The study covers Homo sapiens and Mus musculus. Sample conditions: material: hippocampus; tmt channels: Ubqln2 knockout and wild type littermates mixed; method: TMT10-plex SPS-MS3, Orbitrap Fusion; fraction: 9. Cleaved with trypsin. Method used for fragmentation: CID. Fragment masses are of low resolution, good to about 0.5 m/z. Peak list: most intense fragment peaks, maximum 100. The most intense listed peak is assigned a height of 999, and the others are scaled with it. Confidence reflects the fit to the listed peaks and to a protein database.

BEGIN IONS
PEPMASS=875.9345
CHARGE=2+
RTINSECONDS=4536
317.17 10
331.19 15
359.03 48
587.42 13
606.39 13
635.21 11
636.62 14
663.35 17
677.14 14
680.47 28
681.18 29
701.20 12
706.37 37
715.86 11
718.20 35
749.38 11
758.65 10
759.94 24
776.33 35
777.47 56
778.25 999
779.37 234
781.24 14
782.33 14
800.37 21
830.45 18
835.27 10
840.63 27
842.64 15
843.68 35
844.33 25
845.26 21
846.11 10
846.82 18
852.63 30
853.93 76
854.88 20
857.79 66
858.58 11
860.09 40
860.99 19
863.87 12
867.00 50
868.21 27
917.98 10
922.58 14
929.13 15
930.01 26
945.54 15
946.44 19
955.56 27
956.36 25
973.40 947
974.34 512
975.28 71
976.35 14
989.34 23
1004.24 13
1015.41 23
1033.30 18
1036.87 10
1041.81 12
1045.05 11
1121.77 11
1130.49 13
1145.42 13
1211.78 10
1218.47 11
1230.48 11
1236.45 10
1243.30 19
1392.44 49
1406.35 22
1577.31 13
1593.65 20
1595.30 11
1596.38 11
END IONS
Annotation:
| m/z | ion |
|---|---|
| 718.20 | y6 |
| 973.40 | y9 |
| 1392.44 | y13 |
| 359.03 | b1 |
| 778.25 | b5 |
| 1406.35 | b11 |
| 955.56 | y9-H2O |
| 1015.41 | b8-H2O |
| 867.00 | p-H2O^2 |
| 779.37 | b5 13C |
| 974.34 | y9 13C |
Hits:
1) (tmt)-ESC(cam)GDPGTPLYGIR: firm, 99%
Matched intensity: 69% | Order not fixed by the main ion series: S2-D5, P6-T8, P9-Y11, G12-R14